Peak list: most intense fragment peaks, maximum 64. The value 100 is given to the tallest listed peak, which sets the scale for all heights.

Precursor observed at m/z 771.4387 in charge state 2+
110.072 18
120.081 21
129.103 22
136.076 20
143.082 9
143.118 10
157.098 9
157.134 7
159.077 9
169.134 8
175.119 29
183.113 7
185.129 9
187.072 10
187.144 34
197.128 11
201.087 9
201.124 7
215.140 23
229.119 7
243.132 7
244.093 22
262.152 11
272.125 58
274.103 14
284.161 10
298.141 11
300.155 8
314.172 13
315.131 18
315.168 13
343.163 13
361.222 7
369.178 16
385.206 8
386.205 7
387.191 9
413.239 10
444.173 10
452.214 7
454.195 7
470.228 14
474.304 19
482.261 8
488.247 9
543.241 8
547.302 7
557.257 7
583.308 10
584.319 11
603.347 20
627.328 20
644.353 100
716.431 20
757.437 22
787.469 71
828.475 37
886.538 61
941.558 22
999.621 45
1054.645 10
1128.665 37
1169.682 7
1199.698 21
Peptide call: VGDAAELVAIELVSR (strong)
Modified residues: none | Chemical formula: C67H116N18O23 | Calculated monoisotopic mass: 1540.8461 Da | Precursor mass error: +10.9 ppm | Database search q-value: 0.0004 | From protein: Large ribosomal subunit protein bL17 (rplQ, A0A0K2GAN0) | Taxon: Nitrospira moscoviensis | Order not fixed by the main ion series: V1-G2
Peak labels: 787.47 y7, 886.54 y8, 272.13 b3, 999.62 y9, 1128.67 y10, 175.12 y1, 244.09 GDA internal, 129.10 a2, 1199.70 y11, 603.35 y5, 716.43 y6, 474.30 y4, 315.13 GDAA internal, 315.17 a4, 314.17 AEL internal, 343.16 b4, 262.15 y2, 413.24 AELV internal, 157.10 b2, 385.21 AAEL internal, 543.24 b6, 361.22 y3

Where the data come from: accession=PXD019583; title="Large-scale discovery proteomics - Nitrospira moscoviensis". The material is from Nitrospira moscoviensis. Peptides were generated by digestion with trypsin. MS/MS acquired on Q Exactive.